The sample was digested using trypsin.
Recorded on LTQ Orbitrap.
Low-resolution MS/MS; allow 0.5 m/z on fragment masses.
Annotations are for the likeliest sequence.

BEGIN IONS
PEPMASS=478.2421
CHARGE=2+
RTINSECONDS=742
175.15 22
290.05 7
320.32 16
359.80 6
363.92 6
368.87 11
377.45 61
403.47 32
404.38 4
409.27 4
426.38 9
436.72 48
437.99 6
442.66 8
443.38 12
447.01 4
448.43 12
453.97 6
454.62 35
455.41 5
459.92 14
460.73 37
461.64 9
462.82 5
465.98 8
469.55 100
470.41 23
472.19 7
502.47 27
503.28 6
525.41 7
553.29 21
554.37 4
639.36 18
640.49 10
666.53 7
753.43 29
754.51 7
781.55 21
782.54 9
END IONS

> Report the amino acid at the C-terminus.
Arginine, symbol R.

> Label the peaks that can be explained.
y2 +DR 290.05 | y3 +I 403.47 | y4 +V 502.47 | y5 +H 639.36 | y5^2 320.32 | y6 +N 753.43 | y6^2 377.45 | y7^2 +M 442.66 | b5 553.29 | b6 +I 666.53 | b7 +D 781.55 | y1 or a2 175.15 | prec-H2O^2 469.55 | y3 iso1 404.38 | y4 iso1 503.28 | b5 iso1 554.37 | y6 iso1 754.51 | b7 iso1 782.54

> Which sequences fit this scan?
1. AMNHVIDR (almost certain)

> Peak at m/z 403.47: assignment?
Ion: y3. m/z: 403.47. Corresponds to the last 3 residues (IDR), charge 1+.

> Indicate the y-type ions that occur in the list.
y2, y3, y4, y5, y6 and y7.